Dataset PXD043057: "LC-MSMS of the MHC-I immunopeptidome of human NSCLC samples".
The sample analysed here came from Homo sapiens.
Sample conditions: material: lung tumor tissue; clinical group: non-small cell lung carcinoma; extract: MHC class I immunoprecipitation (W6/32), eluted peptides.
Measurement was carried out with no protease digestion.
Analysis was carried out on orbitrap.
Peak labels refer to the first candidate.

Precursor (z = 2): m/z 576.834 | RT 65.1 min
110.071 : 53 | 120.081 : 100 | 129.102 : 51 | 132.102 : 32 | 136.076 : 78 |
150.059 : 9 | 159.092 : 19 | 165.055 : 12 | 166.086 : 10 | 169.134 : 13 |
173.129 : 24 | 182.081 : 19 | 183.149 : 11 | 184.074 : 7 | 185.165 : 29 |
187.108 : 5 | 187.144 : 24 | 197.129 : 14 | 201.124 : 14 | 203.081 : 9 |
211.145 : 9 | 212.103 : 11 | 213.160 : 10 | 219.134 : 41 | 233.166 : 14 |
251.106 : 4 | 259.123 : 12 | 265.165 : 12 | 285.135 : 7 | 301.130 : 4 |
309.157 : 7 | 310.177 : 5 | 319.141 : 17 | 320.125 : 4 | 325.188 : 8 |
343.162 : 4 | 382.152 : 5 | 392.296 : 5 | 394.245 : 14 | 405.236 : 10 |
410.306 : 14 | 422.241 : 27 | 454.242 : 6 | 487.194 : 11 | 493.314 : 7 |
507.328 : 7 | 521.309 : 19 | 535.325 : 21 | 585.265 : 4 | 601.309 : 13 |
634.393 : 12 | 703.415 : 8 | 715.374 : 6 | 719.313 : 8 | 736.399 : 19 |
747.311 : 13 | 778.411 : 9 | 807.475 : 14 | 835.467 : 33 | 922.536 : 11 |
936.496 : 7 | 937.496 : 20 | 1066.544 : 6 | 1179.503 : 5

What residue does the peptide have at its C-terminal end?
Leucine or isoleucine [L/I].

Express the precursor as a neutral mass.
Using (m/z − 1.00728) × 2, the mass is 1151.653 Da.

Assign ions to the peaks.
132.102 = y1; 219.134 = y2; 197.129 = b2; 521.309 = b5; 634.393 = b6; 835.467 = b8; 201.124 = y2-18; 703.415 = b7-18; 169.134 = a2; 493.314 = a5; 807.475 = a8

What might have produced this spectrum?
  VPPNIISNVSL: almost certain

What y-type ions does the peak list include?
y1 and y2.

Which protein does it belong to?
Rho GTPase-activating protein 30 (ARHGAP30, Q7Z6I6), residues 430 to 440.

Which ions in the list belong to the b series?
b2, b5, b6 and b8.